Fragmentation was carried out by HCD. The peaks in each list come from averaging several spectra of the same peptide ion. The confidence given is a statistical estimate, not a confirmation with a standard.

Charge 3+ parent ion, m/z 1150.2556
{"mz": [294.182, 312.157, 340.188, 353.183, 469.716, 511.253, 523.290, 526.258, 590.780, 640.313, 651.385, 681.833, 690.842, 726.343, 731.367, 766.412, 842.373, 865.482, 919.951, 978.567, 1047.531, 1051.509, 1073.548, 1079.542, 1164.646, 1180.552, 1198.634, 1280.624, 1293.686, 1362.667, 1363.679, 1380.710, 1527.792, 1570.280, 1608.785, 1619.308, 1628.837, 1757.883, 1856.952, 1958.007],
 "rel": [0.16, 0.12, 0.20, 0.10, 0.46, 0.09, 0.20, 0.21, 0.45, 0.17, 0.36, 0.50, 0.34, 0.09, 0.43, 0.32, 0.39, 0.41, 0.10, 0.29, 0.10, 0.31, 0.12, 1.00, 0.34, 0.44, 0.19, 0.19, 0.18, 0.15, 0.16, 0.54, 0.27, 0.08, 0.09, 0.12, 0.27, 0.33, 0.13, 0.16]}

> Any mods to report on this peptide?
The answer is no.

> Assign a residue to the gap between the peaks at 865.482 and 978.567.
Gap of 113.085 observed, consistent with residue mass 113.084 for leucine or isoleucine (L/I).

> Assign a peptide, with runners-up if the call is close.
IVPPSASATNDPLEVTVETFSEWIVDKTQFK
Conf.: 99%

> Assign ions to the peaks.
y_29+++	1079.542
y_11	1380.710
y_7	865.482
y_5	651.385
y_9	1164.646
y_14	1757.883
y_6	766.412
y_8	978.567
y_12	1527.792
y_13	1628.837
int PLE	340.188
y_4	523.290
y_20++	1198.634
y_10	1293.686
y_23++	1363.679
y_16	1958.007
y_2	294.182
y_15	1856.952
int PPSA	353.183
int PPSASA	511.253
y_28++	1570.280